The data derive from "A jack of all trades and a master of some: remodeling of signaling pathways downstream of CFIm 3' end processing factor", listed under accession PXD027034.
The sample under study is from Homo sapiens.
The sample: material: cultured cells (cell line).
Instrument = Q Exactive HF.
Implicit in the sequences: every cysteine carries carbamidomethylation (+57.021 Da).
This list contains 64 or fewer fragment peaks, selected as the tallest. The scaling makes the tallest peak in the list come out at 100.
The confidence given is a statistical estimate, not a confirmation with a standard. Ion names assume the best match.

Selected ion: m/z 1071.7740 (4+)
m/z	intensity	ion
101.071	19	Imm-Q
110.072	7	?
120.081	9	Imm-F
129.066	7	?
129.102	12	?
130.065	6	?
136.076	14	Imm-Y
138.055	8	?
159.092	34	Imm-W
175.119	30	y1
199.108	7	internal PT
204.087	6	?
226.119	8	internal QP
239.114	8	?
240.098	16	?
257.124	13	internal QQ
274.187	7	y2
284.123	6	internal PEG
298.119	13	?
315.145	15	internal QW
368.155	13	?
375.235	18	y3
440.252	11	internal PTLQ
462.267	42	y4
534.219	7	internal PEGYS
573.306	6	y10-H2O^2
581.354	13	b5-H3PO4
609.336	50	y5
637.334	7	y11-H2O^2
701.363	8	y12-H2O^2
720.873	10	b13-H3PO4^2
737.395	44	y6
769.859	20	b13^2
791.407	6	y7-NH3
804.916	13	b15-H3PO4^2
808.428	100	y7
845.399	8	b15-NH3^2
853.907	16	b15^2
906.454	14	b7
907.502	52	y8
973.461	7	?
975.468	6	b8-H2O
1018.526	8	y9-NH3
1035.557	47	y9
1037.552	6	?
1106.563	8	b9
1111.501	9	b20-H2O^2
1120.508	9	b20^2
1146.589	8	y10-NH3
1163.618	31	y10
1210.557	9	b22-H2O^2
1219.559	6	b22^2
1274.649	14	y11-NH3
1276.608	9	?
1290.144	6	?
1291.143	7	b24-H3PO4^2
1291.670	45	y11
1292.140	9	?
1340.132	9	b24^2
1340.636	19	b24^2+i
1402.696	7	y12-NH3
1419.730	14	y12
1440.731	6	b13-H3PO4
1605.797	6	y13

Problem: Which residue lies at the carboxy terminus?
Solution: R, that is, arginine.

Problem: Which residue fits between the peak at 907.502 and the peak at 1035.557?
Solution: Here the gap is 128.055, a match for glutamine (Q) with its residue mass of 128.059.

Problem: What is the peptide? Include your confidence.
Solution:
  RKQS[+79.9663]VNISLSGCQPAPEGYSPTLQWQQQQVAQFSTVR (highly likely, 85%)
  RKQSVNIS[+79.9663]LSGCQPAPEGYSPTLQWQQQQVAQFSTVR (less likely, 5%)
These differ only in where the modification sits.

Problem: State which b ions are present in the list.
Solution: b7, b9, b13, b15, b20, b22 and b24.

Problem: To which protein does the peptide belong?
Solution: Gem-associated protein 2 (GEMIN2, O14893), residues 78 to 114.

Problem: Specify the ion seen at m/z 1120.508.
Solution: The ion at m/z 1120.508 is b20^2, corresponding to the first 20 residues (RKQSVNISLSGCQPAPEGYS), charge 2+.